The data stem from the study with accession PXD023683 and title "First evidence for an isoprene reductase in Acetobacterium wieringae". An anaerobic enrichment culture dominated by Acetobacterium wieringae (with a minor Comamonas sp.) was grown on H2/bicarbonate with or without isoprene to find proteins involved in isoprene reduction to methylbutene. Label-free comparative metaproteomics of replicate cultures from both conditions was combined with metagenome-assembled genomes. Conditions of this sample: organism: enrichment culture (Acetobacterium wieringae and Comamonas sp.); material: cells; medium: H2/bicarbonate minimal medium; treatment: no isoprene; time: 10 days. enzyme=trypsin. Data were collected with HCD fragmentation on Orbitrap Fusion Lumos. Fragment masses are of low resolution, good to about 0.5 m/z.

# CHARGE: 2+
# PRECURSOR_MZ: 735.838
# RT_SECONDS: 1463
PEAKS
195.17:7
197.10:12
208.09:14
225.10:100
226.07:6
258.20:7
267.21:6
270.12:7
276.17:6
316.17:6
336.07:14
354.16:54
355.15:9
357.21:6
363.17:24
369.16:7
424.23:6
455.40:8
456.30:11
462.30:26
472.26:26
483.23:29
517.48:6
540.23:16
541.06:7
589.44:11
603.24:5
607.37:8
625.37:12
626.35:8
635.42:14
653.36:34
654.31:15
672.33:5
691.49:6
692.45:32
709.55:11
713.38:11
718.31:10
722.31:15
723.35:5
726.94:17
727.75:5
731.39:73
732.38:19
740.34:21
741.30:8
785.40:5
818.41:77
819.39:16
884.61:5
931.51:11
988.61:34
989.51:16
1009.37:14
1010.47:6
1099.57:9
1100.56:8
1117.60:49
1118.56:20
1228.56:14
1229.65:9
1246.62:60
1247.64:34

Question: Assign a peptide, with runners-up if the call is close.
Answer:
1. SHEEGISPGDVSEK, near certain

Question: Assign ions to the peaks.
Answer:
m/z 276.17: y2
m/z 363.17: y3
m/z 462.30: y4
m/z 731.39: y7
m/z 818.41: y8
m/z 931.51: y9
m/z 988.61: y10
m/z 1117.60: y11
m/z 1246.62: y12
m/z 692.45: y13++
m/z 225.10: b2
m/z 354.16: b3
m/z 483.23: b4
m/z 540.23: b5
m/z 653.36: b6
m/z 740.34: b7
m/z 1009.37: b10
m/z 258.20: y2-H2O
m/z 713.38: y7-H2O
m/z 357.21: y7-H2O++
m/z 1099.57: y11-H2O
m/z 1228.56: y12-H2O
m/z 208.09: b2-NH3
m/z 336.07: b3-H2O
m/z 635.42: b6-H2O
m/z 722.31: b7-H2O
m/z 197.10: a2
m/z 625.37: a6
m/z 726.94: precursor-H2O++
m/z 355.15: b3 M+1
m/z 541.06: b5 M+1
m/z 654.31: b6 M+1
m/z 732.38: y7 M+1
m/z 741.30: b7 M+1
m/z 989.51: y10 M+1
m/z 1010.47: b10 M+1
m/z 1118.56: y11 M+1
m/z 1229.65: y12-H2O M+1
m/z 1247.64: y12 M+1